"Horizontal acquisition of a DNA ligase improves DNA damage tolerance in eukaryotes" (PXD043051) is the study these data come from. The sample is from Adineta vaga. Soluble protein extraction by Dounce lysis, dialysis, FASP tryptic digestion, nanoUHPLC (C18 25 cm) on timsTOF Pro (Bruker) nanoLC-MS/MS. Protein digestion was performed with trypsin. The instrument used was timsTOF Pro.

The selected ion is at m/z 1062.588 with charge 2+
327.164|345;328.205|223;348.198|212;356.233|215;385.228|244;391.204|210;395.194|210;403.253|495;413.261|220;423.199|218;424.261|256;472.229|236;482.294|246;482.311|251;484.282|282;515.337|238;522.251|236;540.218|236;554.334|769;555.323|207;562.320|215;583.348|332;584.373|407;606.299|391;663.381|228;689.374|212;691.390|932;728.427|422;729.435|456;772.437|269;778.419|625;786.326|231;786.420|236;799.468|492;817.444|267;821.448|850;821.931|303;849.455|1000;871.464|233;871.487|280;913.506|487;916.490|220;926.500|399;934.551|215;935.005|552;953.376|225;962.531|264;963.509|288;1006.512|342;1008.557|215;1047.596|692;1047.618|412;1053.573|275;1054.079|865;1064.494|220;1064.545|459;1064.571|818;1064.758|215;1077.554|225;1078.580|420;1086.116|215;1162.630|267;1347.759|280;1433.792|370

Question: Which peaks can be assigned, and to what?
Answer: {"y4": 515.337, "y8": 1047.596, "y9": 1162.630, "y12": 1433.792, "y14++": 821.448, "y16++": 935.005, "b6": 554.334, "b7": 691.390, "b8": 778.419, "b9": 849.455, "b10": 962.531, "b11": 1077.554, "y16-NH3++": 926.500, "a10": 934.551, "p-H2O++": 1053.573, "p-NH3++": 1054.079}

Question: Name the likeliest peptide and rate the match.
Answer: LAAQVAHSAIDLYQQILNR
Confidence: firm, 99%

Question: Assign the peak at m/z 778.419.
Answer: Assignment for m/z 778.419: b8, i.e. the first 8 residues (LAAQVAHS), charge 1+.

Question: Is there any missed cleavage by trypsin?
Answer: Zero missed sites.

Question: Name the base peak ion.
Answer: m/z: 849.455 | Ion: b9 | Description: the first 9 residues (LAAQVAHSA), charge 1+

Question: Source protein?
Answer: peptidyl-tRNA hydrolase (EDS130_LOCUS10853, A0A814B0N7, Adineta ricciae), residues 140 to 158 (not unique: other genes encoding it, 2).